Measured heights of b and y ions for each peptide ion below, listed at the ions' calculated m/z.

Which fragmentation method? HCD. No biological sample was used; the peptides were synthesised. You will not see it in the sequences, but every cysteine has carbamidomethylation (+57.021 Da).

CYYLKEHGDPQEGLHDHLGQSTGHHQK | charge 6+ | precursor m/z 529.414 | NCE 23
147.1128	5	y(1)
206.6188	7	y(3)++
275.1714	3	y(2)
324.1013	15	b(2)
364.8564	15	y(10)+++
389.5027	12	b(9)+++
397.6988	7	y(7)++
410.5427	2	y(11)+++
412.2303	7	y(3)
461.7281	6	y(8)++
464.5398	25	b(11)+++
487.1646	7	b(3)
490.2389	40	y(9)++
494.5713	32	y(13)+++
507.5540	12	b(12)+++
532.2659	21	y(14)+++
546.7809	8	y(10)++
551.2731	100	y(15)+++
583.7504	72	b(9)++
594.2873	91	y(16)+++
615.3104	6	y(11)++
632.2768	13	b(10)++
636.9735	7	y(17)+++
669.3244	15	y(18)+++
672.8238	7	y(12)++
693.9708	21	b(17)+++
696.3061	21	b(11)++
760.8274	11	b(12)++
789.3381	5	b(13)++

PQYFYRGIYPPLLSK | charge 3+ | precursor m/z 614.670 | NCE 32
147.1128	37	y(1)
226.1186	62	b(2)
234.1448	60	y(2)
327.7129	4	y(6)++
347.2289	22	y(3)
389.1819	6	b(3)
513.2638	12	b(8)++
557.3657	12	y(5)
594.7955	36	b(9)++
643.3218	31	b(10)++
653.8795	6	y(11)++
654.4185	38	y(6)
691.8482	14	b(11)++
727.4138	27	y(12)++
748.3903	18	b(12)++
808.9454	100	y(13)++
817.4818	9	y(7)
855.4148	5	b(6)
872.9747	58	y(14)++
1025.5204	8	b(8)
1188.5836	23	b(9)

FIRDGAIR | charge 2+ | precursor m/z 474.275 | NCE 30
175.1190	100	y(1)
261.1598	14	b(2)
288.2030	3	y(2)
344.1985	14	y(6)++
400.7405	7	y(7)++
416.2616	82	y(4)
417.2609	27	b(3)
531.2885	39	y(5)
532.2878	66	b(4)
589.3093	3	b(5)
660.3464	53	b(6)
773.4304	38	b(7)

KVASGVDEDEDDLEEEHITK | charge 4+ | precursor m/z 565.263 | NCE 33
147.1128	59	y(1)
248.1605	41	y(2)
299.2078	21	b(3)
361.2445	17	y(3)
443.2613	100	b(5)
498.3035	25	y(4)
499.7613	30	y(8)++
542.3297	77	b(6)
557.2748	34	y(9)++
614.7882	46	y(10)++
627.3461	22	y(5)
657.3566	54	b(7)
679.3095	27	y(11)++
736.8230	44	y(12)++
756.3887	53	y(6)
858.8578	15	y(14)++
885.4312	69	y(7)
998.5153	27	y(8)
1113.5422	14	y(9)
1228.5692	14	y(10)

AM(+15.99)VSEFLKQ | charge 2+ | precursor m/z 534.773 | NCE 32
147.0764	10	y(1)
219.0798	100	b(2)
275.1714	39	y(2)
318.1482	15	b(3)
388.2554	10	y(3)
405.1802	4	b(4)
499.2548	3	y(8)++
534.2228	3	b(5)
535.3239	12	y(4)
664.3665	7	y(5)
681.2913	6	b(6)
751.3985	35	y(6)
794.3753	4	b(7)
850.4669	40	y(7)
997.5023	2	y(8)